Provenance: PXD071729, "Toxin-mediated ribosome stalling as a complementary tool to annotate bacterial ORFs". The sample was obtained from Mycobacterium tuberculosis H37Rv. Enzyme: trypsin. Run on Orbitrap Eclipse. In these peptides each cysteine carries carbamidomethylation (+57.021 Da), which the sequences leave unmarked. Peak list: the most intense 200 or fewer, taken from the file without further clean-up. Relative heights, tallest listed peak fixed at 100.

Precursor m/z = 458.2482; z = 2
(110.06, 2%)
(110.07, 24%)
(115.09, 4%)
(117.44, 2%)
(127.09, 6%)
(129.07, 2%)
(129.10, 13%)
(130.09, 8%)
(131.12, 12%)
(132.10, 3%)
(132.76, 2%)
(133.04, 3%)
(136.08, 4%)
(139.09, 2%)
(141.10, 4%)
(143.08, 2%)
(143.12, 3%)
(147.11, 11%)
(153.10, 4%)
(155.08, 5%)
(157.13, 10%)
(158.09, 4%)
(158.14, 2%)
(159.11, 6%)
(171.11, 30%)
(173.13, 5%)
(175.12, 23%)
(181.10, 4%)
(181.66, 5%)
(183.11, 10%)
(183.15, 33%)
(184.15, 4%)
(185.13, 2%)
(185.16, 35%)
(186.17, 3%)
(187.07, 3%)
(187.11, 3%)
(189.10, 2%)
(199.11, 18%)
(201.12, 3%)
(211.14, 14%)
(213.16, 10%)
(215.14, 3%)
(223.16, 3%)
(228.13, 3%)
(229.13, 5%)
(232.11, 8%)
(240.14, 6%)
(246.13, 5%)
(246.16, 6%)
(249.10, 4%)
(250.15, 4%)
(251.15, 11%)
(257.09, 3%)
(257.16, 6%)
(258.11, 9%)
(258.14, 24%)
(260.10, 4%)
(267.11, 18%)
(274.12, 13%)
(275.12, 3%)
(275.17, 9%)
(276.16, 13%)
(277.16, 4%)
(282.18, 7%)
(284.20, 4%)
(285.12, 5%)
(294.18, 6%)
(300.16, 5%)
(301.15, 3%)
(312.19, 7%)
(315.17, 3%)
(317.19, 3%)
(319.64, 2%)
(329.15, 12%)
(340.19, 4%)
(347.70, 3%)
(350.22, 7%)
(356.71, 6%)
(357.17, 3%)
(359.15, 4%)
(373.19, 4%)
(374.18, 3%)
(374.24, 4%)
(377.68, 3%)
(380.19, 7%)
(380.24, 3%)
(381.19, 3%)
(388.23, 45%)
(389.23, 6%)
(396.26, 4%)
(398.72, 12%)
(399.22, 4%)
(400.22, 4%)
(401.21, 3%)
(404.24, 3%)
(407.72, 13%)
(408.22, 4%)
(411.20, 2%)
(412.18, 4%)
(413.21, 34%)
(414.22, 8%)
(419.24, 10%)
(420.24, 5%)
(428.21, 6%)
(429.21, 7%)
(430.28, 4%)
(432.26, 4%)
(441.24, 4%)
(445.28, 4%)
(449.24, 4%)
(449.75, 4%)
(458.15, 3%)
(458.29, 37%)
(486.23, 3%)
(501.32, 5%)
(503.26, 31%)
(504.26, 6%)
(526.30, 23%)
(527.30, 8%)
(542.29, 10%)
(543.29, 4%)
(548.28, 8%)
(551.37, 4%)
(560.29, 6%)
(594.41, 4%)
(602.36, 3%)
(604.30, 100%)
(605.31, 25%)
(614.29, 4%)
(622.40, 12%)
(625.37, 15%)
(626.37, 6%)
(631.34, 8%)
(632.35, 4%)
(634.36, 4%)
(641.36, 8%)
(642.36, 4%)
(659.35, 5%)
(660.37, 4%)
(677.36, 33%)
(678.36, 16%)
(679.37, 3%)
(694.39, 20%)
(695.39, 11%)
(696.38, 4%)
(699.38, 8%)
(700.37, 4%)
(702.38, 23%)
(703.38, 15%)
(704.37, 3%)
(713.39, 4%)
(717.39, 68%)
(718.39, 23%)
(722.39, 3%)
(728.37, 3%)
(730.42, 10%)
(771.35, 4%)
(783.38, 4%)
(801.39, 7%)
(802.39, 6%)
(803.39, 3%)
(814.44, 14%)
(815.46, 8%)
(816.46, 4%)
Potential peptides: {"TPLTDAAAR": 0.99}
Modifications: none; Chemical formula: C38H66N12O14; Calculated monoisotopic mass: 914.4821 Da; Precursor mass error: -0.3 ppm; Cleavages seen: 8 of 8; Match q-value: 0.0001; Protein: Uroporphyrinogen decarboxylase (hemE, P9WFE1); Location: 277-285; Species: Mycobacterium tuberculosis; Observed mass: 914.482 Da; Residues the ladder does not order: none
Peak labels:
mz,ion
158.09,y1-NH3+
171.11,a2+
175.12,y1+
181.10,b2-H2O+
199.11,b2+
229.13,y2-NH3+
246.16,y2+
258.11,internal DAA
284.20,a3+
294.18,b3-H2O+
300.16,y3-NH3+
312.19,b3+
317.19,y3+
329.15,internal DAAA
359.15,internal TDAA
388.23,y4+
389.23,y4+ M+1
398.72,y8-H2O++
399.22,y8-H2O++ M+1
407.72,y8++
408.22,y8++ M+1
449.24,precursor-H2O++
486.23,y5-NH3+
503.26,y5+
504.26,y5+ M+1
604.30,y6+
605.31,y6+ M+1
699.38,y7-H2O+
700.37,y7-H2O+ M+1
717.39,y7+
718.39,y7+ M+1
814.44,y8+
Probably co-isolated: VLAADAVQK, 2+, precursor 457.77. Ions: y1+ 147.11, b2+ 213.16, y2+ 275.17, y3+ 374.24, y4+ 445.28, y6+ 631.34, y7+ 702.38, y8+ 815.46